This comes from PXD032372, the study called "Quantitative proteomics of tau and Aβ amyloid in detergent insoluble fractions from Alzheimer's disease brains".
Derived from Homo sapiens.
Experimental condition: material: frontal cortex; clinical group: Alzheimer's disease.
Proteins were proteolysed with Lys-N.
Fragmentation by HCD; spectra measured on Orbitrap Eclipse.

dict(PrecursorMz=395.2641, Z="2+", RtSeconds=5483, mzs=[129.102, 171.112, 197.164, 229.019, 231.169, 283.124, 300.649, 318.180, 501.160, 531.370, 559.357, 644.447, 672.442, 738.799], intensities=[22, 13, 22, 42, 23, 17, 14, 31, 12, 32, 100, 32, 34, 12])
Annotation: 231.169 (y2 +LV) | 559.357 (b5) | 672.442 (b6 +L) | 644.447 (a6) | 318.180 (internal LFG)
Leading candidate: KLFGLLV
Confidence in the match: likely
Also possible: KFLAVIV - long shot
Precursor neutral mass: 788.514 Da